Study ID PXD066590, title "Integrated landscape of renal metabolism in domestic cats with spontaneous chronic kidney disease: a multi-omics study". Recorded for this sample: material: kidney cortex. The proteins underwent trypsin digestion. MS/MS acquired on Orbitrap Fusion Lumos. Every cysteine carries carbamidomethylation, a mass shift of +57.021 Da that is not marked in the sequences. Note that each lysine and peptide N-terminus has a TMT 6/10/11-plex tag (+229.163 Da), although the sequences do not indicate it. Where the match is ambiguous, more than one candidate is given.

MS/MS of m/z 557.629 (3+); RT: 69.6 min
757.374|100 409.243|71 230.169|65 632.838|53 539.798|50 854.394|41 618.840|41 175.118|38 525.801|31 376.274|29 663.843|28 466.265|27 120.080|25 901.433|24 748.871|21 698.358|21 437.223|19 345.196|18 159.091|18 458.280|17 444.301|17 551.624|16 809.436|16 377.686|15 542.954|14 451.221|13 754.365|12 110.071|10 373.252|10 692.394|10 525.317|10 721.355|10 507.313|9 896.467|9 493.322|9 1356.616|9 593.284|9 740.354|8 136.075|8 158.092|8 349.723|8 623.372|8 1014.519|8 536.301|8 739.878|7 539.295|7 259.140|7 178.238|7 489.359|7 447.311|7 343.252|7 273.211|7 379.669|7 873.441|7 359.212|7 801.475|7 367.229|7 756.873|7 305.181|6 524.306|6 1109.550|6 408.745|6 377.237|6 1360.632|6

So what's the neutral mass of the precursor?
1669.865 Da, i.e. (m/z − 1.00728) × 3.

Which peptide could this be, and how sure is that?
DKDNFWMTR, 99%

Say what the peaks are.
immonium F at 120.080, y1-NH3 at 158.092, immonium W at 159.091, y1 at 175.118, cleaved tag at 230.169, y2-NH3 at 259.140, b1 at 345.196, b3^2+ at 409.243, b4^2+ at 466.265, b5^2+ at 539.798, prec-H2O^3+ at 551.624, y4 at 593.284, b6^2+ at 632.838, y8^2+ at 663.843, b7^2+ at 698.358, b8-H2O^2+ at 739.878, y5 at 740.354, y6 at 854.394

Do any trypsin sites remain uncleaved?
1; cleavage was missed after K2.

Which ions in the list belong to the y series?
y1, y4, y5, y6 and y8.

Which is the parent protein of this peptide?
Actin-related protein 2 (CORO2B, A0ABI7XA77), residues 422 to 430.

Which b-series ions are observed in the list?
b1, b3, b4, b5, b6 and b7.